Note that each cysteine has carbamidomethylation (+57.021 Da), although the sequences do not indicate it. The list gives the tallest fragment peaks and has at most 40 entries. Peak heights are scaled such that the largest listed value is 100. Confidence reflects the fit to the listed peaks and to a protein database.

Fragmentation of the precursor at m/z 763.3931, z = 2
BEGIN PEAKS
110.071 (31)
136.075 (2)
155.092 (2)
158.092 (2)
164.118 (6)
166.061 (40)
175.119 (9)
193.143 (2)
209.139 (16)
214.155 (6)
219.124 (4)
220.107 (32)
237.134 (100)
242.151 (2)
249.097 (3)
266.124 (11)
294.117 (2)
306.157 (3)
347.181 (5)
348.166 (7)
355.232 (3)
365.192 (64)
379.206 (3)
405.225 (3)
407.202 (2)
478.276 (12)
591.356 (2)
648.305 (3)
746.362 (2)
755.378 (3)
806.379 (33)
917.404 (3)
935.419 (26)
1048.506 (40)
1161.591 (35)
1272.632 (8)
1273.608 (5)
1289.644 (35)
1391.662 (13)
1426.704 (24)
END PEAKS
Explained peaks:
175.119,y1
306.157,y2
405.225,y3
648.305,y5
806.379,y7
935.419,y8
1048.506,y9
1161.591,y10
1289.644,y11
1426.704,y12
237.134,b2
365.192,b3
478.276,b4
591.356,b5
158.092,y1-NH3
917.404,y8-H2O
1272.632,y11-NH3
219.124,b2-H2O
347.181,b3-H2O
348.166,b3-NH3
209.139,a2
214.155,internal QI-CO
242.151,internal QI
266.124,internal HQ
355.232,internal QIL
379.206,internal HQI
110.071,immonium H
Possible peptides:
1) VHQILEGTNEVMR (prob. 99%)
Calculated mass: 1524.7719 Da | Precursor error: -0.1 ppm | Matched intensity: 81% | Backbone bonds with an ion: 10 of 12 | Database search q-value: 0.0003 | Residues whose order the peaks leave open: G7-T8, N9-E10

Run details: Digestion of the proteins employed trypsin. Data were collected on Q Exactive. The software merged each recognised isotope cluster into one peak at charge 1.